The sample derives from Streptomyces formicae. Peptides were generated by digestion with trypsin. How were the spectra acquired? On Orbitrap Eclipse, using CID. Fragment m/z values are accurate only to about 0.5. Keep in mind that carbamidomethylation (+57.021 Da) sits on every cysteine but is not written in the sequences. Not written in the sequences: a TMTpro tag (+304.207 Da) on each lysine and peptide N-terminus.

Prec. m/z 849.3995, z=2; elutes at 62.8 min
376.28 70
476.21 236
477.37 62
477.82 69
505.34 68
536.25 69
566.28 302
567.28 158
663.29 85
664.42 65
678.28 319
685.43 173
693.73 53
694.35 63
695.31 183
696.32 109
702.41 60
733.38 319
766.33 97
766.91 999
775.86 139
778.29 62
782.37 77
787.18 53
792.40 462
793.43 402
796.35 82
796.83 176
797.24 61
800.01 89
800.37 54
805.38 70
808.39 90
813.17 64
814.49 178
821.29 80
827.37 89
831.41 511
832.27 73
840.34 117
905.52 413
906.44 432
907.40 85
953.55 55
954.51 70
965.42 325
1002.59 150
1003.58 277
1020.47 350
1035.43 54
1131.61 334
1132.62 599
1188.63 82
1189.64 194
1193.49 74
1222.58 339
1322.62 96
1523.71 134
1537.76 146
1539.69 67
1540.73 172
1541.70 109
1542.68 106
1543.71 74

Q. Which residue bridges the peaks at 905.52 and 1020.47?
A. The spacing comes out at 114.95. That corresponds to aspartate (D), residue mass 115.03.

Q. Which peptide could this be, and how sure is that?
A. AEIDATDSDWDR
Posterior probability: 0.99

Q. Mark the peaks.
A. {"376.28": "b1", "476.21": "y3", "505.34": "b2", "678.28": "y5", "733.38": "b4", "840.34": "p-18^2", "905.52": "b6", "965.42": "y8", "1002.59": "b7-18", "1020.47": "b7", "1193.49": "y10", "1222.58": "b9", "1322.62": "y11", "1523.71": "b11"}

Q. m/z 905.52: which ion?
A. mz=905.52; ion=b6; description=the first 6 residues (AEIDAT), charge 1+

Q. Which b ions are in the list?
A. b1, b2, b4, b6, b7, b9 and b11.